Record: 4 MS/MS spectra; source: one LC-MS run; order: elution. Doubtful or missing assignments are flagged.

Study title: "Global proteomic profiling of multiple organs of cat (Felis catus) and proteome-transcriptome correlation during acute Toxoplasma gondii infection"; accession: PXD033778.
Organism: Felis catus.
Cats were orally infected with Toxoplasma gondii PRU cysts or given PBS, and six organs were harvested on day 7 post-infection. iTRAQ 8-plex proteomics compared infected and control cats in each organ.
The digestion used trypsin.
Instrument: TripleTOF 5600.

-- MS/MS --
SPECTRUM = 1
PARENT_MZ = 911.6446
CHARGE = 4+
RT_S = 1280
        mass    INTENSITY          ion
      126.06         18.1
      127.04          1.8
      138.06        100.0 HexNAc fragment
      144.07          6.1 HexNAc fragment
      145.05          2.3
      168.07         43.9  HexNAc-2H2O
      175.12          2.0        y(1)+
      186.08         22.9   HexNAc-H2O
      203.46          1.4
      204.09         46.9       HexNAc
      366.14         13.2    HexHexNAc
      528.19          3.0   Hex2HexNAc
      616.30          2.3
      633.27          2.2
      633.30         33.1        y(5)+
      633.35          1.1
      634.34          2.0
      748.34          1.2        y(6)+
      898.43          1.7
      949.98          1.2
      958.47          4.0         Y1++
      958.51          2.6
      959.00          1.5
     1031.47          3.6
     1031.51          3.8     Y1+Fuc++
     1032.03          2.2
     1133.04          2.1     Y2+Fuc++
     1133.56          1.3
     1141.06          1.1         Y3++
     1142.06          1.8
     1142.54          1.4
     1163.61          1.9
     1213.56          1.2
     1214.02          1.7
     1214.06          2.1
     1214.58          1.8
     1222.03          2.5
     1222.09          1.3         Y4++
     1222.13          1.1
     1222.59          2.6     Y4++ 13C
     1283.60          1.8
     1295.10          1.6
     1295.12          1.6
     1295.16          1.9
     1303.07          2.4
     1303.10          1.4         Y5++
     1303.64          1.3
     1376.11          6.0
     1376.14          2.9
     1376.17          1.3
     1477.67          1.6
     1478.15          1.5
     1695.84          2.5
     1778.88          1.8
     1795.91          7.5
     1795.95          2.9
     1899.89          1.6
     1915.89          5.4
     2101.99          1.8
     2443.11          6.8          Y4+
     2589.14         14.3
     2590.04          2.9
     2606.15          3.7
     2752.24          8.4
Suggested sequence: (+304.21)-RN(+1930.69)FTAADWGQSR
Probability: 0.90
Alternatives: none close
Modifications: an iTRAQ 8-plex tag on the N-terminus and an N-glycan of composition HexNAc4Hex6Fuc1 on N2 | Intensity explained: 68% | Backbone bonds with an ion: 3 of 11

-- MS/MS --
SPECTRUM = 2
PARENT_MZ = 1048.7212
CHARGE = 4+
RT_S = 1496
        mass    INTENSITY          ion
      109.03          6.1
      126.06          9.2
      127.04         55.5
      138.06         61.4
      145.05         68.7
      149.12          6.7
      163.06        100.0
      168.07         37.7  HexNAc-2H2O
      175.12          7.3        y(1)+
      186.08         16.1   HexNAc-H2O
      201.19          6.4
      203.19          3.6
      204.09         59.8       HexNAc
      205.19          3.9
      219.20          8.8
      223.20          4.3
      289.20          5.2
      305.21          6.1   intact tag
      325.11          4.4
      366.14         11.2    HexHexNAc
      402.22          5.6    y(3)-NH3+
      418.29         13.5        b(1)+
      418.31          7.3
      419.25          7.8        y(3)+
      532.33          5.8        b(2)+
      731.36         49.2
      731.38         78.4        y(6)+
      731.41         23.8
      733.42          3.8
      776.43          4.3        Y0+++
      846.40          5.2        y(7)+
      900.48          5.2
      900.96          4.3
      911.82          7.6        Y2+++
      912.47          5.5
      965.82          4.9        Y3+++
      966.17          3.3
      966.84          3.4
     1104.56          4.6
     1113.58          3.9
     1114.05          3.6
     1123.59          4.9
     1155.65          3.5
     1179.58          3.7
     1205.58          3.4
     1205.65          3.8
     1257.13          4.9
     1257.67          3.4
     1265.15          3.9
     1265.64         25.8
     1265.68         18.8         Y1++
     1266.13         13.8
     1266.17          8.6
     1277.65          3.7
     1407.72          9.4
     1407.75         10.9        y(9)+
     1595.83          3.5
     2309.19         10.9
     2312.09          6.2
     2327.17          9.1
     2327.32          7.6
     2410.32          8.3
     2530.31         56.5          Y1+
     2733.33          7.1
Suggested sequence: (+304.21)-IN(+1864.63)TTADEK(+304.21)DPTNPFR
Probability: 0.90
Alternatives: none close
Modifications: an iTRAQ 8-plex tag on the N-terminus, an N-glycan of composition HexNAc2Hex9 on N2 and an iTRAQ 8-plex tag on K8 | Intensity explained: 37% | Backbone bonds with an ion: 7 of 14

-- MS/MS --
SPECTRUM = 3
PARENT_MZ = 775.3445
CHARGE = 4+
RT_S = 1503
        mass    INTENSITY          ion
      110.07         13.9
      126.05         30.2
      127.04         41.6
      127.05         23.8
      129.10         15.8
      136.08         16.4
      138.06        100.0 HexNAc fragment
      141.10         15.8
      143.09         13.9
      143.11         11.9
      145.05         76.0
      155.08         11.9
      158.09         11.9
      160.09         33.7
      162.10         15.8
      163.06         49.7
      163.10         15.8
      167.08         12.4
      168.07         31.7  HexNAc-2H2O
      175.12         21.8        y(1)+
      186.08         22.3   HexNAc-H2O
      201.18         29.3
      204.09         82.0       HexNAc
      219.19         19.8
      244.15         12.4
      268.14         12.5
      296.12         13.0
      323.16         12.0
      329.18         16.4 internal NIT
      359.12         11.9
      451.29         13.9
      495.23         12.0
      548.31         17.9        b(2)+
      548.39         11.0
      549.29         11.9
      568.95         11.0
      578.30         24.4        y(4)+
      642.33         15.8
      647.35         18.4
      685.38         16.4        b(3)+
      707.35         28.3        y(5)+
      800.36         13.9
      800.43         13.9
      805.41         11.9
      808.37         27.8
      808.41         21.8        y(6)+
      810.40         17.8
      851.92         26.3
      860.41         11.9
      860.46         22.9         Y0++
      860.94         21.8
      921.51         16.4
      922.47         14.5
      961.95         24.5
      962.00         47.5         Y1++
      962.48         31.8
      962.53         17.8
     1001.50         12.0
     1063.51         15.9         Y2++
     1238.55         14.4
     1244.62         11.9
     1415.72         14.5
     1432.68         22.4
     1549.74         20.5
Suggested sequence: (+304.21)-WGHN(+1378.48)ITEFQQR
Probability: 0.90
Alternatives: none close
Modifications: an iTRAQ 8-plex tag on the N-terminus and an N-glycan of composition HexNAc2Hex6 on N4 | Intensity explained: 33% | Backbone bonds with an ion: 6 of 10

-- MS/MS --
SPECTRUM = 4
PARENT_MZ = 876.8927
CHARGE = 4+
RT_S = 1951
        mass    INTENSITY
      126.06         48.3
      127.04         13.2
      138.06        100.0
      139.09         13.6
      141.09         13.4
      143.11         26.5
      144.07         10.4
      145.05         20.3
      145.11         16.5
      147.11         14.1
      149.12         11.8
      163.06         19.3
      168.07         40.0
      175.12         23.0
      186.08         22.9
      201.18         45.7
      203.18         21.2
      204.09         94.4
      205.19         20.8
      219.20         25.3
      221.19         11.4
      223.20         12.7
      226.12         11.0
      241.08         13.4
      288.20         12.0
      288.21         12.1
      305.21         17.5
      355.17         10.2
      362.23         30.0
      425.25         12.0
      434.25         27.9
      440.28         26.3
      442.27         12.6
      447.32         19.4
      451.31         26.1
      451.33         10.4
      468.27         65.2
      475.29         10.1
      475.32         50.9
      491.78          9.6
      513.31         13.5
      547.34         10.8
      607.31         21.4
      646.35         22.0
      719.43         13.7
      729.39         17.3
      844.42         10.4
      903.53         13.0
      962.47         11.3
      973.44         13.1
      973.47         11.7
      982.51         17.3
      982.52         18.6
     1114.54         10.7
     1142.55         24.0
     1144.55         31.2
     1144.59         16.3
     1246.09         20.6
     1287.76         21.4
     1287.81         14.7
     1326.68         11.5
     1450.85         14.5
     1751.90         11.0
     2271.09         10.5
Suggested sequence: no peptide assigned